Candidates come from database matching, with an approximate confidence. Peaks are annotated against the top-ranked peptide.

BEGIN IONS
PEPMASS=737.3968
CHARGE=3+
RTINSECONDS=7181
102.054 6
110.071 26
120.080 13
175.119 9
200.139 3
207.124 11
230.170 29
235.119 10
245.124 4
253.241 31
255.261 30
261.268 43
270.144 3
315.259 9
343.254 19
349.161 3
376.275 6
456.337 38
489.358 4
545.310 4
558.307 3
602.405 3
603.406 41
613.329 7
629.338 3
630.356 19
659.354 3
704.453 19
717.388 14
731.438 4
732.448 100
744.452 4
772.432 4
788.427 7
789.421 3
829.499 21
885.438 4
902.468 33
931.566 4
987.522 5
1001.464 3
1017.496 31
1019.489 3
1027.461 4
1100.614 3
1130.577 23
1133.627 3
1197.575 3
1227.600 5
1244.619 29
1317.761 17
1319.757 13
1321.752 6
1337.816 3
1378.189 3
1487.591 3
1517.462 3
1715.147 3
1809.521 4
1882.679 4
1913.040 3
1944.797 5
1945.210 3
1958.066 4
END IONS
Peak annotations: 102.054 (Imm-E), 110.071 (Imm-H), 120.080 (Imm-F), 175.119 (y1), 207.124 (internal-PH-CO), 230.170 (cleaved tag), 235.119 (internal-PH), 245.124 (y2-NH3), 270.144 (internal-PAT), 315.259 (a1), 343.254 (b1), 349.161 (internal-PHN), 456.337 (b2), 603.406 (b3), 613.329 (y6-NH3), 630.356 (y6), 704.453 (a4), 717.388 (y7), 732.448 (b4), 788.427 (y8), 829.499 (b5), 885.438 (y9-NH3), 902.468 (y9), 1017.496 (y10), 1130.577 (y11), 1227.600 (y12-NH3), 1244.619 (y12)
Suggested sequence: (tmt)-IIFEPHNIDNASPATVSR
Certainty: 99%
Mods: a TMT 6/10/11-plex tag on the N-terminus | Theoretical neutral mass: 2209.1694 Da | Precursor mass error: -0.4 ppm | Intensity explained: 68% | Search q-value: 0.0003 | From protein: Dynein heavy chain, axonemal (MGAL_10B002493, A0A8B6FN07) | Residues: 1713-1730 | Taxon: Mytilus galloprovincialis | Residues whose order the peaks leave open: P13-S17

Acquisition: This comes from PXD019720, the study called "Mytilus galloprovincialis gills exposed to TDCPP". The sample was prepared from Mytilus galloprovincialis. The sample: run type: fraction series; material: gills; mixed conditions: control, solvent control (acetone) and TDCPP 10 µg/L at 7 and 28 days; extract: high pH reversed-phase peptide fraction; fraction: fraction 5. Digestion of the proteins employed trypsin. The measurements were made on LTQ Orbitrap Elite.